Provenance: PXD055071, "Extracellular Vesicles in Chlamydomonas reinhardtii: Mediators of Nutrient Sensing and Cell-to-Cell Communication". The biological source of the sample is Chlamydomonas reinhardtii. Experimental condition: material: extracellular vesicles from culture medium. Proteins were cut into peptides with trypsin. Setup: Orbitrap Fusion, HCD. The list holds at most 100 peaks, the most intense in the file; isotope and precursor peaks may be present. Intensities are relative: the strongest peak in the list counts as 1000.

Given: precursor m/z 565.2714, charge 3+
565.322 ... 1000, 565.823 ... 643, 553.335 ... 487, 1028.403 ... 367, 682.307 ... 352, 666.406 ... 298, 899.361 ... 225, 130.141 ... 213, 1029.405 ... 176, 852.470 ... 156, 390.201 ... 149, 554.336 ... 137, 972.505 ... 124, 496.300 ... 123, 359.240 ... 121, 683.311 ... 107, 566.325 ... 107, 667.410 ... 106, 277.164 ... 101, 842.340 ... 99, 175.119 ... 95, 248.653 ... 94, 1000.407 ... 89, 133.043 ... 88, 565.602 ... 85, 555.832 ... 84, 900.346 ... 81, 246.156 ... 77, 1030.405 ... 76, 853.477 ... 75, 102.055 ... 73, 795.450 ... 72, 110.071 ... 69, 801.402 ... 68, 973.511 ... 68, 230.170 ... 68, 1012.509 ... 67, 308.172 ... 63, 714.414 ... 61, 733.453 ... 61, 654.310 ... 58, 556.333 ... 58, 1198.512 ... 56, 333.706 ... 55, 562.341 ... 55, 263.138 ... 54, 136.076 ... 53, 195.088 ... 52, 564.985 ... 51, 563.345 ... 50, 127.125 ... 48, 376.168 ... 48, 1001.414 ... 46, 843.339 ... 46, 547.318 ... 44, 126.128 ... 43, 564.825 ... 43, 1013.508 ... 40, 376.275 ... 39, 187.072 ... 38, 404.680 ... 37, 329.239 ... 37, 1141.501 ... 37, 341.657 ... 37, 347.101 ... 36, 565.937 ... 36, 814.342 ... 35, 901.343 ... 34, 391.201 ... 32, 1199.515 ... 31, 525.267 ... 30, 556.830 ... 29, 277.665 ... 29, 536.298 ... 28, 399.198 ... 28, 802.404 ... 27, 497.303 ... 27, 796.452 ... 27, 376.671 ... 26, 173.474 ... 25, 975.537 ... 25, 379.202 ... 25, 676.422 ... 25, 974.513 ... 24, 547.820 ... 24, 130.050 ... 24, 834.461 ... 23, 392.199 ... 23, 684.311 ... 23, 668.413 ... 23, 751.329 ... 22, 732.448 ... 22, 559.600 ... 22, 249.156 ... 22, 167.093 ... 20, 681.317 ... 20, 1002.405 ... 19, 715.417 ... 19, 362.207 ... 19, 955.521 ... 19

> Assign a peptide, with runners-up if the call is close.
[+229.1629]-C[+57.0215]YEC[+57.0215]GEIGHIAR
Est. probability: 99%

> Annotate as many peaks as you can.
1028.403: b6, 682.307: b3, 666.406: y6, 899.361: b5, 130.141: reporter, 1029.405: b6 M+1, 852.470: y8, 390.201: b1, 496.300: y4, 359.240: y3, 683.311: b3 M+1, 667.410: y6 M+1, 277.164: y5^2+, 842.340: b4, 175.119: y1, 248.653: y4^2+, 1000.407: a6, 133.043: imm. C(cam), 246.156: y2, 1030.405: b6 M+2, 853.477: y8 M+1, 102.055: imm. E, 795.450: y7, 110.071: imm. H, 230.170: intact tag, 1012.509: y9, 308.172: internal IGH, 654.310: a3, 1198.512: b8, 333.706: y6^2+, 136.076: imm. Y, 195.088: internal GH, 127.125: reporter, 1001.414: a6 M+1, 843.339: b4 M+1, 126.128: reporter, 1013.508: y9 M+1, 187.072: internal GE, 347.101: internal EC[+57.0215]G, 814.342: a4, 391.201: b1 M+1, 1199.515: b8 M+1, 525.267: a2, 277.665: y5^2+ M+1, 536.298: y5-NH3, 497.303: y4 M+1, 796.452: y7 M+1, 834.461: y8-H2O, 684.311: b3 M+2, 668.413: y6 M+2, 559.600: parent-NH3^3+, 249.156: y4^2+ M+1, 167.093: internal GH-CO, 362.207: a1